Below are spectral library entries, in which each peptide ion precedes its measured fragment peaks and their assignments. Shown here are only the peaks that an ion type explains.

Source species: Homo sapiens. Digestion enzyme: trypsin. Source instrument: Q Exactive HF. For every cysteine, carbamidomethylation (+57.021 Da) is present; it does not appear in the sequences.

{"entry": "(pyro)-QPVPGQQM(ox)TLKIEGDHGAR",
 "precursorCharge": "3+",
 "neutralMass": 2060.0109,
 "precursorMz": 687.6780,
 "m_z": [155.081, 175.119, 181.098, 209.091, 266.124, 283.139, 411.195, 440.238, 585.292, 612.281, 736.368, 741.323, 796.906, 797.404, 828.903, 845.432, 854.415, 868.914, 877.431, 982.497],
 "I": [11, 34, 9, 12, 35, 33, 9, 90, 100, 51, 11, 61, 11, 12, 33, 46, 51, 11, 94, 14],
 "ann": ["int(PG)", "y1", "a2", "b2", "int(HGA)", "int(PGQ)", "int(PGQQ)", "y4", "y16(3+)", "y6", "y13(2+)", "y7", "y15-64(2+)", "y15-64(2+) M+1", "y15(2+)", "y16-64(2+)", "y8", "y16-17(2+)", "y16(2+)", "y9"]}
Probability: 0.99